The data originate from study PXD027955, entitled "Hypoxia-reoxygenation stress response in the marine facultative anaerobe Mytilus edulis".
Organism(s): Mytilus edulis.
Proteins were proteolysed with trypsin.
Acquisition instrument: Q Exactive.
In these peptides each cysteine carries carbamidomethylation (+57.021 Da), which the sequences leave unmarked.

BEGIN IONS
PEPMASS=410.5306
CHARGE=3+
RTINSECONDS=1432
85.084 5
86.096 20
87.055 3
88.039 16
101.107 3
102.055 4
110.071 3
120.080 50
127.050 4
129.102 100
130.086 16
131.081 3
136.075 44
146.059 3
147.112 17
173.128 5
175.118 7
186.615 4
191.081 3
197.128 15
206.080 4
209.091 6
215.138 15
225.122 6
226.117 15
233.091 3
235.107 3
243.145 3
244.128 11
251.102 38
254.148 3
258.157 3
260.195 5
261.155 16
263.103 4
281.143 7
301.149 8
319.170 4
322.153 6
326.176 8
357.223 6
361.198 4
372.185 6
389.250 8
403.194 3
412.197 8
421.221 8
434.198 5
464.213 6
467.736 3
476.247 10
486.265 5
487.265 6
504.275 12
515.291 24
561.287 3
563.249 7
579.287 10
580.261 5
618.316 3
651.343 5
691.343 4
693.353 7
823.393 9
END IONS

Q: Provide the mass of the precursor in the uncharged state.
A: M = (m/z − 1.00728) × 3 = 1228.570 Da.

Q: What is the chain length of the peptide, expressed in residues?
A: 10 residues long.

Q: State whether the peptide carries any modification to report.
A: No, none to report.

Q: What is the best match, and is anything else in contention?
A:
- DYKGDFDKNK	0.99

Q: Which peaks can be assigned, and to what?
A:
129.102: y1-H2O
120.080: F immonium
136.075: Y immonium
251.102: a2
147.112: y1
261.155: y2
88.039: a1
130.086: y1-NH3
504.275: y4
244.128: y2-NH3
476.247: y8²⁺
823.393: y7
326.176: y5²⁺
301.149: int. KGD
389.250: y3
412.197: y7²⁺
372.185: y9³⁺
464.213: b4
486.265: y4-H2O
651.343: y5
186.615: y3-NH3²⁺
263.103: int. DF
131.081: y2²⁺
87.055: N immonium
243.145: y2-H2O
235.107: int. DF-CO
101.107: K immonium
403.194: y7-H2O²⁺
467.736: y8-NH3²⁺